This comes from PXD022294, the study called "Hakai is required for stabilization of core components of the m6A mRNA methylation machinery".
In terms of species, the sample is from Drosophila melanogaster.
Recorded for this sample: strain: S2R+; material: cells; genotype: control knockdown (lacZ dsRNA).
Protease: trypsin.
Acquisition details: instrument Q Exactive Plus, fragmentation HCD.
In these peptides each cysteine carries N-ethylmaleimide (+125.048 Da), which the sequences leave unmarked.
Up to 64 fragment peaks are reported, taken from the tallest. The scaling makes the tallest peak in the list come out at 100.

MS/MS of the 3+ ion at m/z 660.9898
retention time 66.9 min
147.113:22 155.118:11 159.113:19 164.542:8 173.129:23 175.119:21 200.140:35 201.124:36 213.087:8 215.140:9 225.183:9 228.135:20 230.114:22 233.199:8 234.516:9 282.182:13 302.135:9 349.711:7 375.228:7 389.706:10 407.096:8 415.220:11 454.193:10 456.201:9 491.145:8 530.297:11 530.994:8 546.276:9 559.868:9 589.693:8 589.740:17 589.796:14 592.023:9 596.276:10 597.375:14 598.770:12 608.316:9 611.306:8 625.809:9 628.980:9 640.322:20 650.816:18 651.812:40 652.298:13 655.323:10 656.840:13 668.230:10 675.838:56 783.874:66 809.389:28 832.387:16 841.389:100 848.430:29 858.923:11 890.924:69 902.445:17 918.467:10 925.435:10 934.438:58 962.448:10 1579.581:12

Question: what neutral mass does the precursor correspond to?
Subtract 1.00728 from the m/z and multiply the result by 3: 1979.948 Da.

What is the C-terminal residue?
It is lysine (K).

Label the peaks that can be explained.
147.113 = y1 +K, 546.276 = y10^2, 589.796 = y11^2 +S, 640.322 = y12^2 +T, 675.838 = y13^2 +A, 783.874 = y15^2 +SE, 841.389 = y16^2 +D, 890.924 = y17^2 +V, 934.438 = y18^2 +S, 201.124 = b2 +LS, 415.220 = b4 +VD, 608.316 = y12-CH4SO^2, 809.389 = y16-CH4SO^2, 832.387 = y16-H2O^2, 858.923 = y17-CH4SO^2, 902.445 = y18-CH4SO^2, 925.435 = y18-H2O^2, 282.182 = b3-H2O, 173.129 = a2, 302.135 = int. SVD

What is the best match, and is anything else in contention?
LSVDSEATSSRPGTPTM[Oxidation]TK 0.99

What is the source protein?
Protein ELYS homolog (Elys, Q9VWE6), residues 1949 to 1967.

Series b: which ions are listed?
b2 and b4.

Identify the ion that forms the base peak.
You are looking at y16^2 at m/z 841.389, which corresponds to the last 16 residues (DSEATSSRPGTPTMTK), charge 2+.

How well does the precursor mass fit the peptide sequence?
Using the theoretical m/z of 660.9896, one obtains an error of +0.3 ppm.